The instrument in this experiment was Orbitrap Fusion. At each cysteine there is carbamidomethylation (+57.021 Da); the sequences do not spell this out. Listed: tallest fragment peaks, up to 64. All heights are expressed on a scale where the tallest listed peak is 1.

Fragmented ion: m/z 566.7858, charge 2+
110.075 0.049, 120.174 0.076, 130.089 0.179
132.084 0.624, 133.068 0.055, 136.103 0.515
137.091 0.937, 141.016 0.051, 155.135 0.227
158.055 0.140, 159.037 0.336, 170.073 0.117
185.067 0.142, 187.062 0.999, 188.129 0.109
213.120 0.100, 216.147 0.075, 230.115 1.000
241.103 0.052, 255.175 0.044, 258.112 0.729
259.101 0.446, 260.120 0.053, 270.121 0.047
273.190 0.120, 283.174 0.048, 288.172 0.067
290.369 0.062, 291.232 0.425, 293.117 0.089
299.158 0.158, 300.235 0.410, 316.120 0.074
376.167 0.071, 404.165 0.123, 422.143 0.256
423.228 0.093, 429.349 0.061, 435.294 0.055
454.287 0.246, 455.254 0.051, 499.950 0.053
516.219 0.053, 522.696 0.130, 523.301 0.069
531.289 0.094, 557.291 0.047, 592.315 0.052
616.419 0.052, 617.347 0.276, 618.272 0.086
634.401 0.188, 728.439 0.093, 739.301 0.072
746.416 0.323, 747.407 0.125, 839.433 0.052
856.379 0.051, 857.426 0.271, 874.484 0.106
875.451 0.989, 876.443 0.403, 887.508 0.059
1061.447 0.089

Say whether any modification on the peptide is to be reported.
Yes (a heavy SILAC label on K7 and a heavy SILAC label on K8).

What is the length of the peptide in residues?
8 residues.

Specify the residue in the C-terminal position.
K, lysine.

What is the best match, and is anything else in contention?
AWEEYYK(+8)K(+8)
Confidence: 99%

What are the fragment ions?
b2 = 258.11, y2 = 291.23, y3 = 454.29, b4 = 516.22, y4 = 617.35, y5 = 746.42, y5 iso1 = 747.41, y6-H2O = 857.43, y6 = 875.45, y6 iso1 = 876.44

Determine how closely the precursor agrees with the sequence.
Theory gives m/z 566.7859; the error is then -0.1 ppm.